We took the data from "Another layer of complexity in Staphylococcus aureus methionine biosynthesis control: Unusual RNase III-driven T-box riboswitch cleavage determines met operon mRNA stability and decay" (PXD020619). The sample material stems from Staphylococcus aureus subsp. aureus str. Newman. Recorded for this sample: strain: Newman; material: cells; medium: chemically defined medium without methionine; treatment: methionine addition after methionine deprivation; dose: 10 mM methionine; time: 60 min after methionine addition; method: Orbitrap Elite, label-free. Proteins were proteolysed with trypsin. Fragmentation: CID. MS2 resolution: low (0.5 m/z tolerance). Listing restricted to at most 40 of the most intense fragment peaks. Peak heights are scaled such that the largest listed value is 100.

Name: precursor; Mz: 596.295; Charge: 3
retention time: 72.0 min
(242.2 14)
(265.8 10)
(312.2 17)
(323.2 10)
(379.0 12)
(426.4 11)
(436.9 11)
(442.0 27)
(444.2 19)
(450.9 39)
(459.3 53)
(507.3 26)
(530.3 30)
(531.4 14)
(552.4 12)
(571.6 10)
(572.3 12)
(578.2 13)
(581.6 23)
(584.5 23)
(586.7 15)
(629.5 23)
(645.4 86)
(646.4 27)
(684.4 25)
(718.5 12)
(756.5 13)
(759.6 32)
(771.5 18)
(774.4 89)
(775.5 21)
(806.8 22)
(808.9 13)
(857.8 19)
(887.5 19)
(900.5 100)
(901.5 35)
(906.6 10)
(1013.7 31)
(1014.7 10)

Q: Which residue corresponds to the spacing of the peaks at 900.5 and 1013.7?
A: The gap comes to 113.2. The residue that fits is leucine or isoleucine (L/I), residue mass 113.1.

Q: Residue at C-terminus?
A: The residue is arginine (R).

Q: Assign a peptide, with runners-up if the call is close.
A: (+57.02)-IVREESELEDAFHR
Confidence: fairly confident

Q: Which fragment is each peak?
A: 242.2 a2, 265.8 y4(2+), 312.2 y2, 323.2 y5(2+), 426.4 b3, 442.0 b7-H2O(2+), 444.2 y7(2+), 450.9 b7(2+), 459.3 y3, 507.3 b8(2+), 530.3 y4, 531.4 y4 13C, 552.4 y9(2+), 629.5 b10(2+), 645.4 y5, 646.4 y5 13C, 684.4 b5, 756.5 y6-H2O, 759.6 y12(2+), 771.5 b6, 774.4 y6, 775.5 y6 13C, 806.8 b13(2+), 808.9 y13(2+), 887.5 y7, 900.5 b7, 901.5 b7 13C, 1013.7 b8, 1014.7 b8 13C

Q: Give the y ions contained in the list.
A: y2, y3, y4, y5, y6, y7, y9, y12 and y13.